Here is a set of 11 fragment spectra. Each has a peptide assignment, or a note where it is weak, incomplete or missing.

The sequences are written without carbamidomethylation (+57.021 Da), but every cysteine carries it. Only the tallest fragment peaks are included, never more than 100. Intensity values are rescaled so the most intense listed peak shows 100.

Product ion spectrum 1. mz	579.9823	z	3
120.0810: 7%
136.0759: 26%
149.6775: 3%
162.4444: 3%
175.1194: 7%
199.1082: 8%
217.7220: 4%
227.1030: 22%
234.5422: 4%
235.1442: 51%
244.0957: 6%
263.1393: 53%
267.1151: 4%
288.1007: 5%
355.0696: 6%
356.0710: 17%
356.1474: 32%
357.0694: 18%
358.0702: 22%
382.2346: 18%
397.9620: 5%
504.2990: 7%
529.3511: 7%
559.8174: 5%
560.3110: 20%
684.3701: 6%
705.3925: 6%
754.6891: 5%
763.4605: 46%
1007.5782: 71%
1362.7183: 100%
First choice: VYLPEEPFPHAALVR
Estimated probability: 90%
Elemental formula: C83H124N20O21
Calculated monoisotopic mass: 1736.9250 Da
Cleavages seen: 6 of 14
Peak labels: y1 (175.1194) | y5 (529.3511) | y7 (763.4605) | y7(2+) (382.2346) | y9 (1007.5782) | y9(2+) (504.2990) | y12 (1362.7183) | b2 (263.1393) | y10-H2O(2+) (559.8174) | y10-NH3(2+) (560.3110) | a2 (235.1442) | PE-CO internal (199.1082) | PE internal (227.1030) | PEE internal (356.1474) | imm(F) (120.0810) | imm(Y) (136.0759)

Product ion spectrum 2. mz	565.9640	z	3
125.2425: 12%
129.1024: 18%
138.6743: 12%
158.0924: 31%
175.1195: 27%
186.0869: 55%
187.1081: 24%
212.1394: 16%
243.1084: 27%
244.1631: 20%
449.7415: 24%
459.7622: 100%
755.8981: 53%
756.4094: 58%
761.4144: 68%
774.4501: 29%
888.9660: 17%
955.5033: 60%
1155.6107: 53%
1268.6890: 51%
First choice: ANGGQLTVGHGETVTVR
Estimated probability: 99%
Elemental formula: C70H118N24O25
Calculated monoisotopic mass: 1694.8700 Da
Cleavages seen: 8 of 16
Species: Trichoplusia ni
Peak labels: y1 (175.1195) | y7 (761.4144) | y8(2+) (449.7415) | y9 (955.5033) | y11 (1155.6107) | y12 (1268.6890) | y15(2+) (755.8981) | b2 (186.0869) | b3 (243.1084) | a2 (158.0924)

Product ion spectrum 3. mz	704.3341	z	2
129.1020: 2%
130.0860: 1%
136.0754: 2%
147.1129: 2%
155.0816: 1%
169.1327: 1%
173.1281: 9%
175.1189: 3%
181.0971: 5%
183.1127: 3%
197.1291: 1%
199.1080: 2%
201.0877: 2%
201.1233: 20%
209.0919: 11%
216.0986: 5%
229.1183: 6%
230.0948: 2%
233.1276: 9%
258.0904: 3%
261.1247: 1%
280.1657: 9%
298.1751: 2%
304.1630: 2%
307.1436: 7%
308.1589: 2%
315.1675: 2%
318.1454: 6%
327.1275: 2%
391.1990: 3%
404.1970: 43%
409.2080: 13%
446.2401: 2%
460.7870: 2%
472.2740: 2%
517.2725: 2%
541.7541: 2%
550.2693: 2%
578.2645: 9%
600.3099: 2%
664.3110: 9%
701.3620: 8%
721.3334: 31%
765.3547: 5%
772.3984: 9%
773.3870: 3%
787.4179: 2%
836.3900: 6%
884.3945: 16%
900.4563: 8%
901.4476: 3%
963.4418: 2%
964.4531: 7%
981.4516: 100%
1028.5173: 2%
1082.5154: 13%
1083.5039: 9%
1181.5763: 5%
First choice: EPVTPYGPYPCK
Estimated probability: 99%
Elemental formula: C65H94N14O19S
Calculated monoisotopic mass: 1406.6540 Da
Cleavages seen: 9 of 11
Species: Trichoplusia ni
Peak labels: y1 (147.1129) | y2 (307.1436) | y3 (404.1970) | y5 (664.3110) | y6 (721.3334) | y7 (884.3945) | y8 (981.4516) | y9(2+) (541.7541) | y10 (1181.5763) | y1-H2O (129.1020) | y1-NH3 (130.0860) | b2-H2O (209.0919) | b3-H2O (308.1589) | b4-H2O (409.2080) | b10-H2O (1083.5039) | a2 (199.1080) | a3 (298.1751) | GP internal (155.0816) | PV-CO internal (169.1327) | VT-CO internal (173.1281) | VT-H2O internal (183.1127) | PV internal (197.1291) | VT internal (201.1233) | PC-CO internal (230.0948) | PY-CO internal (233.1276) | PC internal (258.0904) | PY internal (261.1247) | PYG internal (318.1454) | PYGPY internal (578.2645) | imm(Y) (136.0754)

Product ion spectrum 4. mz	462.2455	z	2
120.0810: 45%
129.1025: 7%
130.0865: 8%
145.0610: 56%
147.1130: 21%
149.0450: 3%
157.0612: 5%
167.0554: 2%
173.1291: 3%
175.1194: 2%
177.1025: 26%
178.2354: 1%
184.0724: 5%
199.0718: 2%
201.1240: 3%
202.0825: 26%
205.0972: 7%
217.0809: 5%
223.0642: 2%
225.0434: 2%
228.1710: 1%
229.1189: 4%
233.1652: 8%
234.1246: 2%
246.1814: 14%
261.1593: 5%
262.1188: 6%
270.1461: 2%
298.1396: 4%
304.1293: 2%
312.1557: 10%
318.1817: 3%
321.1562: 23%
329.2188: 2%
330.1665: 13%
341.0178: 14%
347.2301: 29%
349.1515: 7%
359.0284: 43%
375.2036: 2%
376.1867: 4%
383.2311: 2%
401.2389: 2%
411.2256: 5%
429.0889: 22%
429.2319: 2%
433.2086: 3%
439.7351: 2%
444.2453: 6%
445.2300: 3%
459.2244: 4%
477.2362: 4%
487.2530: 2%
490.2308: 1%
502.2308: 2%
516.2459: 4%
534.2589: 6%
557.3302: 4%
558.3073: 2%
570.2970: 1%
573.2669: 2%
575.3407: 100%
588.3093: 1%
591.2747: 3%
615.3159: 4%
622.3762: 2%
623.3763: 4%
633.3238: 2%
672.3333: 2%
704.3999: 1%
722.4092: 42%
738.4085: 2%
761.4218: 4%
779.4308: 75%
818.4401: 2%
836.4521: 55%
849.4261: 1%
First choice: SGGFIDTVK
Estimated probability: 85%
Close rivals: SGGFLDTVK [10%]
The I/L forms fit the peaks equally well.
Elemental formula: C41H66N10O14
Calculated monoisotopic mass: 922.4760 Da
Cleavages seen: 7 of 8
Peak labels under the best match: y1 (147.1130) | y2 (246.1814) | y3 (347.2301) | y5 (575.3407) | y6 (722.4092) | y7 (779.4308) | y8 (836.4521) | b2 (145.0610) | b3 (202.0825) | b4 (349.1515) | y1-H2O (129.1025) | y1-NH3 (130.0865) | y2-H2O (228.1710) | y3-H2O (329.2188) | y4-H2O (444.2453) | y4-NH3 (445.2300) | y5-H2O (557.3302) | y6-H2O (704.3999) | y7-H2O (761.4218) | y8-H2O (818.4401) | b3-H2O (184.0724) | a4 (321.1562) | TV-CO internal (173.1291) | GF-CO internal (177.1025) | DT-H2O internal (199.0718) | TV internal (201.1240) | GF internal (205.0972) | DT internal (217.0809) | ID internal (229.1189) | FI-CO internal (233.1652) | FI internal (261.1593) | GGF internal (262.1188) | IDT-H2O internal (312.1557) | GFI internal (318.1817) | IDT internal (330.1665) | GGFI internal (375.2036) | FID internal (376.1867) | IDTV internal (429.2319) | GFID internal (433.2086) | FIDT internal (477.2362) | imm(F) (120.0810)

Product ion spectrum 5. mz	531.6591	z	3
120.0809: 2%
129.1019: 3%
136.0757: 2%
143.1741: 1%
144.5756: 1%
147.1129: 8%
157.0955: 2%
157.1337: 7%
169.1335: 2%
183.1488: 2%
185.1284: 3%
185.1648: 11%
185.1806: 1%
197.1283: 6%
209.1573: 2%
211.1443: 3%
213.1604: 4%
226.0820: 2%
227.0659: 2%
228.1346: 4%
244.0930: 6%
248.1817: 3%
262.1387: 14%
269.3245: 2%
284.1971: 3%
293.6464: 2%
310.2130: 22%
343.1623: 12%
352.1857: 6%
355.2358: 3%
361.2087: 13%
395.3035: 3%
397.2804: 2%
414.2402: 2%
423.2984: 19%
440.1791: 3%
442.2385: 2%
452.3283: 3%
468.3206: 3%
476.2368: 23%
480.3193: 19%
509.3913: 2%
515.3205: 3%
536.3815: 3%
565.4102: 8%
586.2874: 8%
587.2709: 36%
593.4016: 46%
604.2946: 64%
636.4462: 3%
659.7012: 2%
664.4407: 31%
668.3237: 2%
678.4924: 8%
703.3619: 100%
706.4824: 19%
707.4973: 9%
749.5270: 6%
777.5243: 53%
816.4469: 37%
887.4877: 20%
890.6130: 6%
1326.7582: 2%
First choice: LPVLLGLALVQDVDK
Estimated probability: 99%
Elemental formula: C74H129N17O21
Calculated monoisotopic mass: 1591.9549 Da
Cleavages seen: 13 of 14
Species: Trichoplusia ni
Peak labels: y1 (147.1129) | y2 (262.1387) | y3 (361.2087) | y4 (476.2368) | y5 (604.2946) | y6 (703.3619) | y6(2+) (352.1857) | y7 (816.4469) | y8 (887.4877) | b2 (211.1443) | b3 (310.2130) | b4 (423.2984) | b5 (536.3815) | b6 (593.4016) | b7 (706.4824) | b8 (777.5243) | b9 (890.6130) | y1-H2O (129.1019) | y5-H2O (586.2874) | y5-NH3 (587.2709) | y5-H2O(2+) (293.6464) | a2 (183.1488) | a4 (395.3035) | a6 (565.4102) | a7 (678.4924) | a8 (749.5270) | LA-CO internal (157.1337) | PV-CO internal (169.1335) | LA internal (185.1284) | VL-CO internal (185.1648) | PV internal (197.1283) | VL internal (213.1604) | VQ internal (228.1346) | QD internal (244.0930) | LLG internal (284.1971) | VQD internal (343.1623) | LGLA internal (355.2358) | LLGL internal (397.2804) | PVLLG internal (480.3193)

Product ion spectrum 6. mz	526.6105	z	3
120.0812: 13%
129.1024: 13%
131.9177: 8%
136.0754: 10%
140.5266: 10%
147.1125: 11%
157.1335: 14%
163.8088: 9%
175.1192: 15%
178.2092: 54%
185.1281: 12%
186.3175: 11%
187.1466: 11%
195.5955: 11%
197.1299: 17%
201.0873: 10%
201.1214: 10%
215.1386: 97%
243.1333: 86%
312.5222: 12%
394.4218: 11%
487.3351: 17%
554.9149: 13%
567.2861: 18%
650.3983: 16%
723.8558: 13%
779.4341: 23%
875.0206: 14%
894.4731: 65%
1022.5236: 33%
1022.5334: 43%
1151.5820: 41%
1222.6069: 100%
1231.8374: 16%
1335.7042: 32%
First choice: IEIAEQDEYALKR
Estimated probability: 99%
Elemental formula: C69H112N18O24
Calculated monoisotopic mass: 1576.8097 Da
Cleavages seen: 9 of 12
Species: Trichoplusia ni
Peak labels: y1 (175.1192) | y4 (487.3351) | y5 (650.3983) | y6 (779.4341) | y7 (894.4731) | y8 (1022.5236) | y9 (1151.5820) | y10 (1222.6069) | y11 (1335.7042) | b2 (243.1333) | y9-H2O(2+) (567.2861) | y12-H2O(2+) (723.8558) | a2 (215.1386) | IA-CO internal (157.1335) | IA internal (185.1281) | AE internal (201.0873) | imm(Y) (136.0754)

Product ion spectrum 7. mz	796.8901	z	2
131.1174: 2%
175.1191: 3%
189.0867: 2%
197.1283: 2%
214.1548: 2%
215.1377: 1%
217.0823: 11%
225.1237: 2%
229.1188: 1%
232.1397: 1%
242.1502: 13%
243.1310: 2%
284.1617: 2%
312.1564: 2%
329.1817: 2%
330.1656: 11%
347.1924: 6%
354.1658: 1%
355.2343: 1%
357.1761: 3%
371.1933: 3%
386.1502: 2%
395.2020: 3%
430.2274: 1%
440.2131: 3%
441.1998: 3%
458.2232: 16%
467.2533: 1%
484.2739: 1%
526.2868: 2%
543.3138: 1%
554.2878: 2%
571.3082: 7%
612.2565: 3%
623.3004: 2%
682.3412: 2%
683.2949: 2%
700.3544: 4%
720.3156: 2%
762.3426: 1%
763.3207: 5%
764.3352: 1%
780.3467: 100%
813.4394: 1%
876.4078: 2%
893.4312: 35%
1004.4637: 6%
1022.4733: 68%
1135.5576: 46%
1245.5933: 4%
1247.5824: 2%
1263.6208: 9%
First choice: TDLQIELPAGCYGR
Estimated probability: 99%
Elemental formula: C68H109N19O23S
Calculated monoisotopic mass: 1591.7664 Da
Cleavages seen: 11 of 13
Species: Trichoplusia ni
Peak labels: y1 (175.1191) | y2 (232.1397) | y3 (395.2020) | y5 (612.2565) | y6 (683.2949) | y7 (780.3467) | y8 (893.4312) | y9 (1022.4733) | y10 (1135.5576) | y11 (1263.6208) | b2 (217.0823) | b3 (330.1656) | b4 (458.2232) | b5 (571.3082) | b6 (700.3544) | b7 (813.4394) | y7-NH3 (763.3207) | y8-NH3 (876.4078) | y9-H2O (1004.4637) | y11-H2O (1245.5933) | y11-H2O(2+) (623.3004) | b3-H2O (312.1564) | b4-H2O (440.2131) | b4-NH3 (441.1998) | b5-NH3 (554.2878) | b6-H2O (682.3412) | a2 (189.0867) | a4 (430.2274) | a5 (543.3138) | LQ-CO internal (214.1548) | DL internal (229.1188) | LQ internal (242.1502) | LQI internal (355.2343) | DLQ internal (357.1761) | QIE internal (371.1933) | PAGC internal (386.1502) | LQIE internal (484.2739)

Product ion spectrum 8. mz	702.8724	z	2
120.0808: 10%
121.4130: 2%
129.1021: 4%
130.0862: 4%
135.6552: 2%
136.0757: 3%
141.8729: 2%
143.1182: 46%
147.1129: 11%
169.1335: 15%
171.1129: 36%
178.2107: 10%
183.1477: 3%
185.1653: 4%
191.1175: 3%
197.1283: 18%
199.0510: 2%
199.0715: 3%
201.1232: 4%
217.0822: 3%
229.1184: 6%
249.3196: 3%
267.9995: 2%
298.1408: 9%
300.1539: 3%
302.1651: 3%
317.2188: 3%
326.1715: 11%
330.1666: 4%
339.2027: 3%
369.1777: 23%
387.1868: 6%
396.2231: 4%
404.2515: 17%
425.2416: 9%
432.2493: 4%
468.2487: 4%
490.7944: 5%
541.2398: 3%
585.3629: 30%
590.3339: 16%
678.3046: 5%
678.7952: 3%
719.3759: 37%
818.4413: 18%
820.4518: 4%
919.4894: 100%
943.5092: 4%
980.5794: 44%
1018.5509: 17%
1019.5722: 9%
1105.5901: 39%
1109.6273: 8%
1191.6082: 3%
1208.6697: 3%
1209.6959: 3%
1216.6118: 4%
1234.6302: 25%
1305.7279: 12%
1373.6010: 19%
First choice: AVESVTVEWSGIK
Estimated probability: 99%
Elemental formula: C63H101N15O21
Calculated monoisotopic mass: 1403.7296 Da
Cleavages seen: 10 of 12
Species: Trichoplusia ni
Peak labels: y1 (147.1129) | y3 (317.2188) | y4 (404.2515) | y5 (590.3339) | y6 (719.3759) | y7 (818.4413) | y8 (919.4894) | y9 (1018.5509) | y10 (1105.5901) | y11 (1234.6302) | b2 (171.1129) | b3 (300.1539) | b4 (387.1868) | y1-H2O (129.1021) | y1-NH3 (130.0862) | y11-H2O (1216.6118) | b4-H2O (369.1777) | b5-H2O (468.2487) | a2 (143.1182) | ES-H2O internal (199.0715) | VT internal (201.1232) | ES internal (217.0822) | VE internal (229.1184) | TVE internal (330.1666)

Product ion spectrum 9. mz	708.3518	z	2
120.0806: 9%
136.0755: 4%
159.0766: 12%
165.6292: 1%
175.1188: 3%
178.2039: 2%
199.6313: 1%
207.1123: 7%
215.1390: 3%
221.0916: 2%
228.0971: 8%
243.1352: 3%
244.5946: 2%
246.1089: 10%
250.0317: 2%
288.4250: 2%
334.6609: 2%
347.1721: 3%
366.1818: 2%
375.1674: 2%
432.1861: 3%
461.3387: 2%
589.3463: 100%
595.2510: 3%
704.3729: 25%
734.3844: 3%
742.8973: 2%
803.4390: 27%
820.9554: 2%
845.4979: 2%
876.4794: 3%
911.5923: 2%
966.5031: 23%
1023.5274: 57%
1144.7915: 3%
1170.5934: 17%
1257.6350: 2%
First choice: TGSFGYVDPFGIR
Estimated probability: 99%
Elemental formula: C66H94N16O19
Calculated monoisotopic mass: 1414.6881 Da
Cleavages seen: 8 of 12
Peak labels: y1 (175.1188) | y5 (589.3463) | y6 (704.3729) | y7 (803.4390) | y8 (966.5031) | y9 (1023.5274) | y10 (1170.5934) | y11 (1257.6350) | b2 (159.0766) | b3 (246.1089) | b3-H2O (228.0971) | b4-H2O (375.1674) | b5-H2O (432.1861) | b6-H2O (595.2510) | GY internal (221.0916) | imm(F) (120.0806) | imm(Y) (136.0755)

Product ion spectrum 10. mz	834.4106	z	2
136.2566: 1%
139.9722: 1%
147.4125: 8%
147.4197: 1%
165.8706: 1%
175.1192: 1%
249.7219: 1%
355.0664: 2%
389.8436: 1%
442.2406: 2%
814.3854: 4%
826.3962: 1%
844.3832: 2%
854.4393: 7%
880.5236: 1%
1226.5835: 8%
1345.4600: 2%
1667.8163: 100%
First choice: GVERPVTDQYGQYR
Estimated probability: 60%
Peak labels: y1 (175.1192) | y6 (814.3854) | y10 (1226.5835) | b4 (442.2406) | b8 (854.4393) | p (1667.8163)

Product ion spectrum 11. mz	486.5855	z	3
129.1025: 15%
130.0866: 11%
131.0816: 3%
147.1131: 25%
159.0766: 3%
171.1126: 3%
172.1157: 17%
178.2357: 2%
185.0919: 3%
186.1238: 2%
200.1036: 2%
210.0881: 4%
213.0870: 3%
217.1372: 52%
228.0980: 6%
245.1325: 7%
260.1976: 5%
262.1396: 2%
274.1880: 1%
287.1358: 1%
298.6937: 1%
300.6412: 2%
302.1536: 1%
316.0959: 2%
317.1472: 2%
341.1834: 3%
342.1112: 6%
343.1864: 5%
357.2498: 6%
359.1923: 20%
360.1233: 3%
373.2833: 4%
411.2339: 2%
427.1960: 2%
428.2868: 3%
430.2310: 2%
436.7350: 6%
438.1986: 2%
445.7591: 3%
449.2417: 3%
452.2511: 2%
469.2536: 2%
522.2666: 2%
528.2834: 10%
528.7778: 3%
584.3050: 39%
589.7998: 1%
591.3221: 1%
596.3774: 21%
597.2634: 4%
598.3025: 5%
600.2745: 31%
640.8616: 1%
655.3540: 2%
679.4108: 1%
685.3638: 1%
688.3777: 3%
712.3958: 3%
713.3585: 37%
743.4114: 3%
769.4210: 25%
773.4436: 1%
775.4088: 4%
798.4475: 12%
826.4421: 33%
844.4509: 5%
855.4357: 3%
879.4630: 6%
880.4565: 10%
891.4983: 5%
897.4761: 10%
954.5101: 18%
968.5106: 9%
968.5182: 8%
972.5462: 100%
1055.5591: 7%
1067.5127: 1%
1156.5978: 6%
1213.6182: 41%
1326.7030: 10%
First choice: MLGTSAQGKPGAPDK
Estimated probability: 99%
Elemental formula: C61H104N18O21S
Calculated monoisotopic mass: 1456.7344 Da
Cleavages seen: 13 of 14
Species: Trichoplusia ni
Peak labels: y1 (147.1131) | y2 (262.1396) | y3 (359.1923) | y4 (430.2310) | y6 (584.3050) | y7 (712.3958) | y8 (769.4210) | y9 (897.4761) | y9(2+) (449.2417) | y10 (968.5182) | y11 (1055.5591) | y11(2+) (528.2834) | y12 (1156.5978) | y13 (1213.6182) | y14 (1326.7030) | b2 (245.1325) | b3 (302.1536) | y1-H2O (129.1025) | y1-NH3 (130.0866) | y3-H2O (341.1834) | y9-H2O (879.4630) | y9-NH3 (880.4565) | y13-H2O(2+) (598.3025) | b13-H2O(2+) (589.7998) | a2 (217.1372) | GT-CO internal (131.0816) | GT internal (159.0766) | LG internal (171.1126) | PD-CO internal (185.0919) | GK internal (186.1238) | AQ internal (200.1036) | PD internal (213.0870) | SAQ internal (287.1358) | GTSA internal (317.1472) | QGKP internal (411.2339) | PGAPD internal (438.1986)

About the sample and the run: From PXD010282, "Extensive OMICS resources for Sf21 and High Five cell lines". The study covers Spodoptera frugiperda and Trichoplusia ni. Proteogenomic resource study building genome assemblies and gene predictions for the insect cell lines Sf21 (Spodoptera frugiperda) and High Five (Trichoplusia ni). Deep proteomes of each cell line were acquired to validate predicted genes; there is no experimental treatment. Digestion was done with trypsin. These are deconvoluted peaks, so an ion of higher charge, the precursor included, can appear at its 1+ m/z.